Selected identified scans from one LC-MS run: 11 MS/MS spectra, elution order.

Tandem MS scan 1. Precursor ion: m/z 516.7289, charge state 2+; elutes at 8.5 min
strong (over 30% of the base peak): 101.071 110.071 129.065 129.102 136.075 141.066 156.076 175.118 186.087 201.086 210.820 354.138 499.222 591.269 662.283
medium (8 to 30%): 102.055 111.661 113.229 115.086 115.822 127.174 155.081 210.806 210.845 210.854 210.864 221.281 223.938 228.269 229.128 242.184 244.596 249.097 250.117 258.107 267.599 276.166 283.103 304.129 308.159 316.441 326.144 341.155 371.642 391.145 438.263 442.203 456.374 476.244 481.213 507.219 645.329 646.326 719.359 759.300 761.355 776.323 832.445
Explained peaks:
m/z 156.076: y1 +H
m/z 341.155: y3 +GQ
m/z 442.203: y4 +T
m/z 499.222: y5 +G
m/z 250.117: y5²⁺
m/z 662.283: y6 +Y
m/z 776.323: y7 +N
m/z 481.213: y10²⁺ +GGA
m/z 129.065: b2 +AG
m/z 186.087: b3 +G
m/z 759.300: y7-NH3
m/z 354.138: b5-NH3
m/z 101.071: a2
m/z 110.071: immonium H
m/z 136.075: immonium Y
Interpretation: AGGANYGTGQH
Posterior probability: 0.99
Mods: none
Elemental formula: C42H61N15O16
Share of listed intensity explained: 43%
Observed mass: 1031.443 Da

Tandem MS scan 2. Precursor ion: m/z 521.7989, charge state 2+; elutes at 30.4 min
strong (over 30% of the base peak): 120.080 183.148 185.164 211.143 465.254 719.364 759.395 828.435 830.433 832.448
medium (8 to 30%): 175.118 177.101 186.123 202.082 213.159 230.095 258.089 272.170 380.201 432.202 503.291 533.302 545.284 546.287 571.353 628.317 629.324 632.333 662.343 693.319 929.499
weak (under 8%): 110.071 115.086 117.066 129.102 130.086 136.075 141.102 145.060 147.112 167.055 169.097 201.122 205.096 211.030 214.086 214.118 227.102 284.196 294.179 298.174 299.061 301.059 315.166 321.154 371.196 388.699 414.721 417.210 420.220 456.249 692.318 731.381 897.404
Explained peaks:
m/z 175.118: y1 +R
m/z 503.291: y4 +SQI
m/z 632.333: y5 +E
m/z 719.364: y6 +S
m/z 832.448: y7 +I
m/z 929.499: y8 +P
m/z 465.254: y8²⁺
m/z 211.143: b2 +LP
m/z 456.249: y8-H2O²⁺
m/z 183.148: a2
m/z 298.174: int. PIS
Interpretation: LPISESQIR
Posterior probability: 0.99
Mods: none
Elemental formula: C45H79N13O15
Share of listed intensity explained: 36%
Observed mass: 1041.583 Da

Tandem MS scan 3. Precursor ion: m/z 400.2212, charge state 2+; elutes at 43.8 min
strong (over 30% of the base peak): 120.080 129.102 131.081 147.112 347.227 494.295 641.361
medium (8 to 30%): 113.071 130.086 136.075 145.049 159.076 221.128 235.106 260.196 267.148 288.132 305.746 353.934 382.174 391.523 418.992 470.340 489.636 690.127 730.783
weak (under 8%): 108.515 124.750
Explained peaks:
m/z 147.112: y1 +K
m/z 260.196: y2 +L
m/z 347.227: y3 +S
m/z 494.295: y4 +F
m/z 641.361: y5 +F
m/z 159.076: b2 +GT
m/z 129.102: y1-H2O
m/z 130.086: y1-NH3
m/z 288.132: b3-H2O
m/z 131.081: a2
m/z 235.106: int. FS
m/z 382.174: int. FFS
m/z 120.080: immonium F
Interpretation: GTFFSLK
Posterior probability: 0.99
Mods: none
Elemental formula: C39H58N8O10
Share of listed intensity explained: 70%
Observed mass: 798.428 Da

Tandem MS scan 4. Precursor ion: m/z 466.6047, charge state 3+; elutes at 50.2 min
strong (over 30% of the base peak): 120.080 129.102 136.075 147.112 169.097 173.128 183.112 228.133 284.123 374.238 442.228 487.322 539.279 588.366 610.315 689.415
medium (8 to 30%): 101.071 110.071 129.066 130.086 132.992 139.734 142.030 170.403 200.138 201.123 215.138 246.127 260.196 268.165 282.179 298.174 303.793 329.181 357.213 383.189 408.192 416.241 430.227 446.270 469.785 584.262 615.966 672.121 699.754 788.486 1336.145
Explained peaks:
m/z 147.112: y1 +K
m/z 260.196: y2 +I
m/z 374.238: y3 +N
m/z 487.322: y4 +I
m/z 588.366: y5 +T
m/z 689.415: y6 +T
m/z 788.486: y7 +V
m/z 228.133: b2 +LN
m/z 442.228: b4 +VD
m/z 539.279: b5 +P
m/z 610.315: b6 +A
m/z 129.102: y1-H2O
m/z 130.086: y1-NH3
m/z 357.213: y3-NH3
m/z 469.785: y9-H2O²⁺
m/z 200.138: a2
m/z 169.097: int. PA
m/z 173.128: int. VT-CO
m/z 183.112: int. VT-H2O
m/z 201.123: int. VT
m/z 215.138: int. TI
m/z 268.165: int. PAV
m/z 284.123: int. DPA
m/z 329.181: int. TIN
m/z 383.189: int. VDPA
m/z 430.227: int. TTIN
Interpretation: LNVDPAVTTINIK
Posterior probability: 0.99
Mods: none
Elemental formula: C62H108N16O20
Share of listed intensity explained: 70%
Observed mass: 1396.792 Da

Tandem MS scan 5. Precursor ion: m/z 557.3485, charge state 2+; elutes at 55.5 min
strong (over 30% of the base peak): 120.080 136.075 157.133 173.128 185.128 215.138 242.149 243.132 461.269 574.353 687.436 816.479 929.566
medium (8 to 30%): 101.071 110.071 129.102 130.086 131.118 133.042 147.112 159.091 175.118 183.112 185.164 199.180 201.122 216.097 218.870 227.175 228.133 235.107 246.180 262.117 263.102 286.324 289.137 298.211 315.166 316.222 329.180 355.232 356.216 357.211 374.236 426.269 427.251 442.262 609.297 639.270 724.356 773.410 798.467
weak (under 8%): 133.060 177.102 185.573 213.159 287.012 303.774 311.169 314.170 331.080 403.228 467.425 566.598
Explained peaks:
m/z 147.112: y1 +K
m/z 246.180: y2 +V
m/z 374.236: y3 +Q
m/z 461.269: y4 +S
m/z 574.353: y5 +I
m/z 687.436: y6 +I
m/z 816.479: y7 +E
m/z 929.566: y8 +I
m/z 185.128: b2 +AL
m/z 298.211: b3 +I
m/z 427.251: b4 +E
m/z 129.102: y1-H2O
m/z 130.086: y1-NH3
m/z 357.211: y3-NH3
m/z 798.467: y7-H2O
m/z 157.133: a2
m/z 173.128: int. IS-CO
m/z 183.112: int. IS-H2O
m/z 199.180: int. LI-CO
m/z 201.122: int. IS
m/z 215.138: int. IE-CO
m/z 216.097: int. SQ
m/z 227.175: int. LI
m/z 228.133: int. QV
m/z 243.132: int. IE
m/z 311.169: int. ISQ-H2O
m/z 315.166: int. SQV
m/z 329.180: int. ISQ
m/z 356.216: int. LIE
m/z 442.262: int. IISQ
m/z 101.071: immonium Q
Interpretation: ALIEIISQVK
Posterior probability: 0.99
Mods: none
Elemental formula: C51H92N12O15
Share of listed intensity explained: 67%
Observed mass: 1112.682 Da

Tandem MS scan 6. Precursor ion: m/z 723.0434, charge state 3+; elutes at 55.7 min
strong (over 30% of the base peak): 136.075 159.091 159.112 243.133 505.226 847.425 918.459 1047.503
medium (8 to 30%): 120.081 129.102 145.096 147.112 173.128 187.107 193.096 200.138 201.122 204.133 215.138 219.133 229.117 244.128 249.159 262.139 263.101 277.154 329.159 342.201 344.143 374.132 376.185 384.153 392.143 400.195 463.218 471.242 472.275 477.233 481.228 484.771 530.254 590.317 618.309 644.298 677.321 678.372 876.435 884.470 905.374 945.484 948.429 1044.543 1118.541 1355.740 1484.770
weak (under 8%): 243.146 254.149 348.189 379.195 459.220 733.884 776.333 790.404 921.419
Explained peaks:
m/z 147.112: y1 +K
m/z 262.139: y2 +D
m/z 472.275: y4 +PL
m/z 945.484: y8
m/z 1044.543: y9 +V
m/z 1355.740: y12 +PTI
m/z 678.372: y12²⁺
m/z 1484.770: y13 +E
m/z 187.107: b2 +SV
m/z 244.128: b3 +G
m/z 129.102: y1-H2O
m/z 733.884: y13-H2O²⁺
m/z 159.112: a2
m/z 342.201: int. IVE
m/z 384.153: int. GYY
m/z 136.075: immonium Y
Interpretation: SVGYYIEPTIVETKDPLDK
Posterior probability: 0.99
Mods: none
Elemental formula: C99H155N21O33
Share of listed intensity explained: 27%
Observed mass: 2166.108 Da

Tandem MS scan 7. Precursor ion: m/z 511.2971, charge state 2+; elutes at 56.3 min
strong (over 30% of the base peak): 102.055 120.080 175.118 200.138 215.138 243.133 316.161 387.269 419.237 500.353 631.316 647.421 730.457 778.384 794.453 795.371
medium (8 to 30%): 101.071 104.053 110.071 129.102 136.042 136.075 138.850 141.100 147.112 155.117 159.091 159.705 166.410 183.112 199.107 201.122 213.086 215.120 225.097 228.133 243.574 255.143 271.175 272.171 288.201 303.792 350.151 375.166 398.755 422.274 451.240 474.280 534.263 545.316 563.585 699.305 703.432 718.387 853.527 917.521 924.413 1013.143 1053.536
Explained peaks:
m/z 175.118: y1 +R
m/z 288.201: y2 +L
m/z 387.269: y3 +V
m/z 500.353: y4 +I
m/z 647.421: y5 +F
m/z 794.453: y6 +M(ox)
m/z 228.133: b2 +NL
m/z 375.166: b3 +M(ox)
m/z 271.175: y2-NH3
m/z 730.457: y6-CH4SO
m/z 200.138: a2
m/z 104.053: immonium M
m/z 120.080: immonium F
Interpretation: NLM(ox)FIVLR
Posterior probability: 0.99
Mods: oxidation on M3
Elemental formula: C47H80N12O11S
Share of listed intensity explained: 38%
Observed mass: 1020.580 Da

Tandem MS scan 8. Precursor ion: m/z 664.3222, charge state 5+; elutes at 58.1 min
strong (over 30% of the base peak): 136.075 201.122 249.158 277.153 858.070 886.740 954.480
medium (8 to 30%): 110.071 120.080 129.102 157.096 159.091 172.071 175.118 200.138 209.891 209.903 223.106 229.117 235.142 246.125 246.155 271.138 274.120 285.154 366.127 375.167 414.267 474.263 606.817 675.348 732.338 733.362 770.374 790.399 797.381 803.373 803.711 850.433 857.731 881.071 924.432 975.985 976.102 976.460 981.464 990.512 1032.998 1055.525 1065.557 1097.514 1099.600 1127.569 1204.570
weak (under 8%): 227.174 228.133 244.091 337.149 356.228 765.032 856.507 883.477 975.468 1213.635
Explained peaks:
m/z 175.118: y1 +R
m/z 246.155: y2 +A
m/z 474.263: y4 +VE
m/z 850.433: y7 +YNV
m/z 1065.557: y9 +SK
m/z 606.817: y10²⁺ +F
m/z 675.348: y11²⁺ +H
m/z 797.381: y13²⁺ +ED
m/z 975.468: y16²⁺ +KDL
m/z 1032.998: y17²⁺ +D
m/z 1097.514: y18²⁺ +E
m/z 765.032: y19³⁺ +V
m/z 1204.570: y20²⁺ +D
m/z 803.373: y20³⁺
m/z 857.731: y21³⁺ +Y
m/z 886.740: y22³⁺ +S
m/z 924.432: y23³⁺ +L
m/z 981.464: y25³⁺ +GN
m/z 277.153: b2 +IY
m/z 249.158: a2
m/z 129.102: int. VG-CO
m/z 157.096: int. VG
m/z 172.071: int. GN
m/z 200.138: int. NL-CO
m/z 201.122: int. LS
m/z 228.133: int. NL
m/z 229.117: int. VE
m/z 271.138: int. VGN
m/z 285.154: int. GNL
m/z 366.127: int. SYD
m/z 110.071: immonium H
m/z 120.080: immonium F
m/z 136.075: immonium Y
m/z 803.711: y20³⁺ iso1
m/z 858.070: y21³⁺ iso1
Interpretation: IYVGNLSYDVEDKDLEDHFSKYNVVEAR
Posterior probability: 0.99
Mods: none
Elemental formula: C148H221N37O50
Share of listed intensity explained: 66%
Observed mass: 3316.575 Da

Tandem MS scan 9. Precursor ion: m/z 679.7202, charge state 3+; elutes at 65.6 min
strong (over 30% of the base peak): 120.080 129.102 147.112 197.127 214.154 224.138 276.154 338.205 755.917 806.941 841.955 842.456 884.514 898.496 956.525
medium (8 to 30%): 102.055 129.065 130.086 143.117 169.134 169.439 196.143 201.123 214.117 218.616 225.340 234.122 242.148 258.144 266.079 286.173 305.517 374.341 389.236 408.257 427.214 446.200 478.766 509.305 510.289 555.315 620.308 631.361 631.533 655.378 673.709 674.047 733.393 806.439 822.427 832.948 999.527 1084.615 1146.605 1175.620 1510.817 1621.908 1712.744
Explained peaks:
m/z 147.112: y1 +K
m/z 276.154: y2 +E
m/z 389.236: y3 +L
m/z 631.361: y5 +EL
m/z 956.525: y8 +PLD
m/z 478.766: y8²⁺
m/z 1084.615: y9 +K
m/z 1510.817: y13
m/z 755.917: y13²⁺
m/z 806.439: y14²⁺ +T
m/z 841.955: y15²⁺ +A
m/z 898.496: y16²⁺ +L
m/z 242.148: b2 +QI
m/z 129.102: y1-H2O
m/z 130.086: y1-NH3
m/z 258.144: y2-H2O
m/z 832.948: y15-H2O²⁺
m/z 224.138: b2-H2O
m/z 338.205: b3-NH3
m/z 408.257: b4-H2O
m/z 509.305: b5-H2O
m/z 510.289: b5-NH3
m/z 822.427: b8-H2O
m/z 214.154: a2
m/z 673.709: precursor-H2O³⁺
m/z 674.047: precursor-NH3³⁺
m/z 201.123: int. SI
m/z 286.173: int. LAT
m/z 427.214: int. PESI
m/z 102.055: immonium E
m/z 806.941: y14²⁺ iso1
m/z 842.456: y15²⁺ iso1
Interpretation: QILATPESIKPLDELLEK
Posterior probability: 0.99
Mods: none
Elemental formula: C92H157N21O30
Share of listed intensity explained: 66%
Observed mass: 2036.139 Da

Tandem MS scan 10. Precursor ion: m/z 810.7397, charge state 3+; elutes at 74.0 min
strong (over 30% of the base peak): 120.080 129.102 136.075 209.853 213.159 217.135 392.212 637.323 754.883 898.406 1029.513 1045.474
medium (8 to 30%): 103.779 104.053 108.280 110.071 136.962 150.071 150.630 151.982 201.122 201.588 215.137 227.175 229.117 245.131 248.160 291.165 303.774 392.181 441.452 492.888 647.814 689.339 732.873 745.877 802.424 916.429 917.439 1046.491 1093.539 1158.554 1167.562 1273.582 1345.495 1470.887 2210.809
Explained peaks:
m/z 291.165: y3 +SGK
m/z 392.212: y4 +T
m/z 898.406: y8
m/z 1045.474: y9 +F
m/z 1158.554: y10 +I
m/z 1273.582: y11 +D
m/z 1093.539: y19²⁺
m/z 245.131: b2 +MI
m/z 916.429: b8
m/z 1029.513: b9 +L
m/z 129.102: y1-H2O
m/z 217.135: a2
m/z 104.053: immonium M
m/z 120.080: immonium F
m/z 136.075: immonium Y
m/z 917.439: b8 iso1
Interpretation: MIEKDDALLKDIFDLYDTSGK
Posterior probability: 0.90
Mods: none
Elemental formula: C108H172N24O37S
Share of listed intensity explained: 46%
Observed mass: 2429.197 Da

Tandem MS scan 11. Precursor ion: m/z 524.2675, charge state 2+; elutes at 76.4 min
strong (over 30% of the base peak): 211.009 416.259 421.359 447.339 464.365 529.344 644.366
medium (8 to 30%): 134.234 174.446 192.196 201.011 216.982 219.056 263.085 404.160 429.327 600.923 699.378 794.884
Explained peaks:
m/z 416.259: y4
m/z 529.344: y5 +L
m/z 644.366: y6 +D
m/z 404.160: b4
Interpretation: TGNMDLAIGR
Posterior probability: 0.90
Mods: none
Elemental formula: C42H74N14O15S
Share of listed intensity explained: 38%
Observed mass: 1046.520 Da

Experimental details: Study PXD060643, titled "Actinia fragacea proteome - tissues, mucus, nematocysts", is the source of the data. The origin of the sample is Actinia fragacea. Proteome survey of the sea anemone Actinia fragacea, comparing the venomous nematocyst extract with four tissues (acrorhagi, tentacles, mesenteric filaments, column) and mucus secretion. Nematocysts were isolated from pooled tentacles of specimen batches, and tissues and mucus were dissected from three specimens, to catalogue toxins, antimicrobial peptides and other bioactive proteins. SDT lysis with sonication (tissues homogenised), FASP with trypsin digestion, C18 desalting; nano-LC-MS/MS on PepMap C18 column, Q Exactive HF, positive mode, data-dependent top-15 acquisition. The digesting enzyme was trypsin. Spectrometer: Q Exactive HF.